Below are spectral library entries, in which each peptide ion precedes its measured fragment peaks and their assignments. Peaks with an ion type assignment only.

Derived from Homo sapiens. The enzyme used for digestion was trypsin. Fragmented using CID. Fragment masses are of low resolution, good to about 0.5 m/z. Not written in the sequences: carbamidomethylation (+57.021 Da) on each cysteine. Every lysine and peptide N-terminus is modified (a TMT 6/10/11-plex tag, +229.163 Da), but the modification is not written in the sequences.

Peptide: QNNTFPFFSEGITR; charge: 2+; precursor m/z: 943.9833
446.37 340 y4
586.36 286 b3
687.31 352 b4
806.44 290 a5
834.45 935 b5
835.42 324 b5 isotope
956.61 239 y8
1053.65 999 y9
1054.64 335 y9 isotope
1078.68 260 b7
1200.70 560 y10
1225.60 356 b8
1301.71 227 y11
1441.72 245 b10
1529.85 369 y13
Confidence: 99%

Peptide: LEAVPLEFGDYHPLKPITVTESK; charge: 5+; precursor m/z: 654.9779
376.39 91 y1
463.33 215 y2
464.27 65 y2 isotope
543.43 104 b3
592.38 93 y3
642.41 999 b4
643.37 399 b4 isotope
693.50 50 y4
715.37 523 y15^3+
764.46 469 y16^3+
801.17 182 b12^2+
807.48 594 y17^3+
836.20 410 y11^2+
860.58 377 b19^3+
877.52 747 y19^3+
981.56 53 b7
Confidence: 99%

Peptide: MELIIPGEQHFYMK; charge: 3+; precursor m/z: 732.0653
376.37 299 y1
507.33 278 y2
670.40 999 y3
671.43 311 y3 isotope
683.49 808 y9^2+
689.52 843 b10^2+
726.28 260 parent-H2O^3+
762.85 196 b11^2+
817.43 610 y4
818.45 360 y4 isotope
829.52 898 b5
830.54 556 b5 isotope
844.62 413 b12^2+
910.23 157 b13^2+
1112.59 249 b8
1113.72 166 b8 isotope
1240.70 208 b9
1241.77 167 b9 isotope
Confidence: 99%

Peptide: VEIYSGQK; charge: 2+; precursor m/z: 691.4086
301.32 207 a1
329.31 324 b1
376.35 366 y1
430.36 166 a2
458.35 691 b2
561.43 234 y3
571.35 344 b3
648.41 546 y4
649.47 167 y4 isotope
682.57 999 parent-H2O^2+
734.45 527 b4
735.33 163 b4 isotope
811.51 871 y5
812.49 188 y5 isotope
821.48 195 b5
924.59 587 y6
925.63 191 y6 isotope
1006.57 243 b7
1053.59 754 y7
1054.69 211 y7 isotope
Confidence: 99%